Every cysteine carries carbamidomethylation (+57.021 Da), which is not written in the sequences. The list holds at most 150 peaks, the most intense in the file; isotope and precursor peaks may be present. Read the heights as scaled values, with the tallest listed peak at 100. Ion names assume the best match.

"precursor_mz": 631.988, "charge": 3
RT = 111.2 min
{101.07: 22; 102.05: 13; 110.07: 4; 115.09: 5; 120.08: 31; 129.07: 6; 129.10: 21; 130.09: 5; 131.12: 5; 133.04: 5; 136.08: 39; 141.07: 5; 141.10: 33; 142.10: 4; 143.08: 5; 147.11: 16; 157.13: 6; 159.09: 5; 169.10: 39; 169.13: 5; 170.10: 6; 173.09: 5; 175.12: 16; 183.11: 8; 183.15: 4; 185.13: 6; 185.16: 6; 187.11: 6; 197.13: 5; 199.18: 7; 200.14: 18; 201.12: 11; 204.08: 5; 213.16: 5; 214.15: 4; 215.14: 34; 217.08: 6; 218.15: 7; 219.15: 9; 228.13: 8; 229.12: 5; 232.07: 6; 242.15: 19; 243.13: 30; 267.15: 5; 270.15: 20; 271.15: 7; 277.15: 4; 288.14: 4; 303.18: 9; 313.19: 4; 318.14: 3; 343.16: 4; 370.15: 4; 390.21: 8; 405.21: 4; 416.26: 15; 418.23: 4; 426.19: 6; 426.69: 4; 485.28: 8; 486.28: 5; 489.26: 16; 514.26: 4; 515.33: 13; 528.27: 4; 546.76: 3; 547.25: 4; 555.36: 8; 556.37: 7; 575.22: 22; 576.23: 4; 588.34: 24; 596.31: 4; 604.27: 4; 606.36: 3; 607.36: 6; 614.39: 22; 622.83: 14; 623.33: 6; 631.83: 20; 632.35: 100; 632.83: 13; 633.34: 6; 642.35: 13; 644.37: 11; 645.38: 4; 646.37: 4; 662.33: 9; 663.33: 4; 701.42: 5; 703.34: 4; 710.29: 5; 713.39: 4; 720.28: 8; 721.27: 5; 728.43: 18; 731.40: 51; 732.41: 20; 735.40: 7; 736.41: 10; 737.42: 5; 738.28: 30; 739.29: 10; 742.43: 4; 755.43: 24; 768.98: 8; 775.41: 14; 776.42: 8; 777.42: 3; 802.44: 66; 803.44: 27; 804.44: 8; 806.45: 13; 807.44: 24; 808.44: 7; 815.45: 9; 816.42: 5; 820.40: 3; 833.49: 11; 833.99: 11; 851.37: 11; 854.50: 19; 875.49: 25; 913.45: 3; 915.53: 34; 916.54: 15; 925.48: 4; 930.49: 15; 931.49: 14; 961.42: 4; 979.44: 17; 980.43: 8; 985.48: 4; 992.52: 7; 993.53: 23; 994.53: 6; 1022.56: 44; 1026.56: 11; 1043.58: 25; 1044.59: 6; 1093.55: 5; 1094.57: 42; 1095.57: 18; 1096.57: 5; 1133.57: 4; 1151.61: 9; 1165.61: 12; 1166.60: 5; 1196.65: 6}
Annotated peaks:
- y1 +R, 175.12
- y2 +Q, 303.18
- y3 +I, 416.26
- y4 +V, 515.33
- y5 +E, 644.37
- y6 +S, 731.40
- y7 +A, 802.44
- y8 +L, 915.53
- y9 +Q, 1043.58
- b2 +CA, 232.07
- b6, 575.22
- b7 +Y, 738.28
- b8 +L, 851.37
- b9 +Q, 979.44
- y6-H2O, 713.39
- y9-NH3, 1026.56
- b7-H2O, 720.28
- b9-H2O, 961.42
- a1, 133.04
- a2, 204.08
- a7, 710.29
- int(QLA), 313.19
- immonium Q, 101.07
- immonium E, 102.05
- immonium Y, 136.08
- b6 13C, 576.23
- y5 13C, 645.38
- b7 13C, 739.29
- y7 13C, 803.44
- y7 13C2, 804.44
- y8 13C, 916.54
- b9 13C, 980.43
- y9 13C, 1044.59
Peptide: CAGSQAYLQLASEVIQR
Confidence: firm, 99%
Close rivals: none close
Modifications: only the fixed ones; Molecular formula: C80H132N24O27S; Monoisotopic mass: 1892.9414 Da; Matched intensity: 29%; Cleavages seen: 12 of 16; Measured neutral mass: 1892.942 Da; Order not shown by the fragments: C1-A2, G3-A6
Likely co-fragmented peptide: LEFFNPIASVK (2+, m/z 632.85): y1 147.11, b2 243.13, y7 728.43, y8 875.49, y9 1022.56, y10 1151.61

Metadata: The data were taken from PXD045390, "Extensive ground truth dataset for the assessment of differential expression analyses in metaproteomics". Peptides were produced with trypsin as the protease. Instrument: Orbitrap Exploris 480 (fragmentation by HCD).